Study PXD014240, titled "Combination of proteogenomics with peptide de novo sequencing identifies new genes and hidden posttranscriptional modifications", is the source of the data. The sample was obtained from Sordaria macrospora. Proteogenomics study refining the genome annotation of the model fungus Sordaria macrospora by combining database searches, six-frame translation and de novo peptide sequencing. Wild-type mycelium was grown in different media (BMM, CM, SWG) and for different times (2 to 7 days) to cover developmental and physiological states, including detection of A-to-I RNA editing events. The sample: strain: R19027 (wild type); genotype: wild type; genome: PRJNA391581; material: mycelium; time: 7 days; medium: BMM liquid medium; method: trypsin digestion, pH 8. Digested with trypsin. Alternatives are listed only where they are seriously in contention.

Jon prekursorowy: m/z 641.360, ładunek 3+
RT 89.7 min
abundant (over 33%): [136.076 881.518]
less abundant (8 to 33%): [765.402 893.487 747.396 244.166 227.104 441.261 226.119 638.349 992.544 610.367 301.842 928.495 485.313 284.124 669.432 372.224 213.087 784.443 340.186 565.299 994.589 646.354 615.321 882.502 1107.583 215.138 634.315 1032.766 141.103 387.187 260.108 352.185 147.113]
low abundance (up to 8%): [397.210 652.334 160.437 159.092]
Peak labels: 147.113: y1, 244.166: y2, 372.224: y4, 485.313: y5, 669.432: y7, 784.443: y8, 881.518: y9, 441.261: y9²⁺, 994.589: y10, 226.119: b2, 565.299: b5, 652.334: b6, 765.402: b7, 928.495: b8, 634.315: b6-H2O, 747.396: b7-H2O, 213.087: int. PD, 227.104: int. PE, 284.124: int. PDA, 340.186: int. PEL, 397.210: int. LPDA, 136.076: imm Y
First choice: PQPELSIYLPDAIIGAPK
Confidence: 99%
Calculated mass: 1921.0561 Da; Share of listed intensity explained: 71%; Bond coverage: 12 of 17; Taxon: Sordaria macrospora; Cleavage: one end was not made by the enzyme; Stretches of unproven order: P1-Q2, P3-L5, A12-I13, G15-A16